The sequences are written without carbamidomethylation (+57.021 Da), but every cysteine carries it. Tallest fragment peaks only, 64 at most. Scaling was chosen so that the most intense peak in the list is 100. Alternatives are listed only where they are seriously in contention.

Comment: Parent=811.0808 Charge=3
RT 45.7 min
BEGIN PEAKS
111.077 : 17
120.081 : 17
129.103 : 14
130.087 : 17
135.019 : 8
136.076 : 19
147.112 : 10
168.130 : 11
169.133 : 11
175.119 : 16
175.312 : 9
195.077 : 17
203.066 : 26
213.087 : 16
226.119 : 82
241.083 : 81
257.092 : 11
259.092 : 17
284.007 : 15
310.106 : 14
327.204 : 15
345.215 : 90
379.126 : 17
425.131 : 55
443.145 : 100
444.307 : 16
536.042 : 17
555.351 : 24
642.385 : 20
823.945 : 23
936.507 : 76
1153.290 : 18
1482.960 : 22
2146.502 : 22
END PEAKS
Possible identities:
* EESDVPQWSSQFLQKSPLPTK: 0.90
Mods: none | Elemental formula: C109H167N27O36 | Monoisotopic mass: 2430.2067 Da | Precursor mass error: +5.7 ppm | Protein: Abasic site processing protein HMCES (HMCES, Q96FZ2) | Taxon: Homo sapiens | Precursor neutral mass: 2430.221 Da | Stretches of unproven order: S3-V5, P6-Q7, W8-K15, P17-L18, P19-T20
Assignments: 120.081 is immonium F; 129.103 is y1-18; 130.087 is y1-17; 147.112 is y1; 203.066 is internal SD; 226.119 is internal PQ; 241.083 is b2-18; 259.092 is b2; 327.204 is y3-18; 345.215 is y3; 443.145 is b4-18; 555.351 is y5; 642.385 is y6; 823.945 is y14^2; 936.507 is y16^2

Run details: The sample derives from Homo sapiens. Digestion was done with trypsin. Peptide fragmentation: HCD.